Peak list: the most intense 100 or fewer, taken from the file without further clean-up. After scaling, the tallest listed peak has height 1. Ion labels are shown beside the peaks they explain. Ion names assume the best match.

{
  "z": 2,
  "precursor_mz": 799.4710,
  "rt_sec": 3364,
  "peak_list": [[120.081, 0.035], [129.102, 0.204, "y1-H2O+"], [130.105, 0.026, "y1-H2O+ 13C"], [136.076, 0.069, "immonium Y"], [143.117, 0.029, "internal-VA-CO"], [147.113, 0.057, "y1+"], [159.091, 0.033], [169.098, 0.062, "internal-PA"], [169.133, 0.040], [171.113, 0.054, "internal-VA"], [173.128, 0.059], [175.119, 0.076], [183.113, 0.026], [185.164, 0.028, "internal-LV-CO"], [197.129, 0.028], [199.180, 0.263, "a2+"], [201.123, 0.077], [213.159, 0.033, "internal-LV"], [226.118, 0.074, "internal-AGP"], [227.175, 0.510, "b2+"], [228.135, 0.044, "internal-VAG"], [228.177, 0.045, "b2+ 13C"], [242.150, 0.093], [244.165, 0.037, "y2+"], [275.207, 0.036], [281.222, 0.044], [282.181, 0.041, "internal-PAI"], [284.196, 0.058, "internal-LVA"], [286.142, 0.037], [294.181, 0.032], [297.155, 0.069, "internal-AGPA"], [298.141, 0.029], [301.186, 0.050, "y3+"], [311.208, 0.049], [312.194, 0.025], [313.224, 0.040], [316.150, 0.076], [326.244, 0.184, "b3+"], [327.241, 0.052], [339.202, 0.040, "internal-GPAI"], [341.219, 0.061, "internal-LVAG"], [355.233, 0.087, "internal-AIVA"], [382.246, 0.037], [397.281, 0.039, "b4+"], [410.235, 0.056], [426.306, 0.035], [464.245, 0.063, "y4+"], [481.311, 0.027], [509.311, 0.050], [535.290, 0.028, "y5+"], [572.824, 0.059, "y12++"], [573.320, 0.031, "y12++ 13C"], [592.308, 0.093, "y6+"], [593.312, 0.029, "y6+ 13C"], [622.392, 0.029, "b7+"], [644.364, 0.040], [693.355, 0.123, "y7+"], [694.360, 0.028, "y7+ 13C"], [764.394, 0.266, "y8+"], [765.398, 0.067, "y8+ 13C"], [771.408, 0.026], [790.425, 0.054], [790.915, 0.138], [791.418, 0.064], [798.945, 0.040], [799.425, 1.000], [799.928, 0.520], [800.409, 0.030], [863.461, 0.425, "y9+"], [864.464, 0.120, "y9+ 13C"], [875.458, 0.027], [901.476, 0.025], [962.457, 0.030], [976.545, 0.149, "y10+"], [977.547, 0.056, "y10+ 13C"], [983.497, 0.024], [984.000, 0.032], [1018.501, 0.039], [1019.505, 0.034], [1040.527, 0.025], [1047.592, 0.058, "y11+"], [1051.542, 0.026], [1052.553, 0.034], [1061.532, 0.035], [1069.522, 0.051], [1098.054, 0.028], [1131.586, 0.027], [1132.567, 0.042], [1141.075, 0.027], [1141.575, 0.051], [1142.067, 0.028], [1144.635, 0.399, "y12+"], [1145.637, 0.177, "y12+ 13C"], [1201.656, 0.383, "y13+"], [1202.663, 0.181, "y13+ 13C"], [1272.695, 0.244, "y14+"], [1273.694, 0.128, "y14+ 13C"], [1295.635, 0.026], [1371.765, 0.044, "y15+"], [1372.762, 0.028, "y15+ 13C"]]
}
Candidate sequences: {"LLVAGPAIVATGAYGPK": 0.99}
PTMs: none
Error: +2.2 ppm
Intensity explained: 60%
Cleavages seen: 15 of 16
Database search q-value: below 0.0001
Precursor neutral mass: 1596.927 Da
Stretches of unproven order: none

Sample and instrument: The material is from Maribacter sp. MAR_2009_72. Sample details: strain: MAR_2009_72 (DSM 29384); material: cells; medium: HaHa_100V with 0.3 g/L casamino acids; treatment: galactose; dose: 2 g/L; time: harvest at OD600 0.25. The protein sample was treated with trypsin for digestion. Spectra were acquired by HCD fragmentation; the instrument was Q Exactive HF.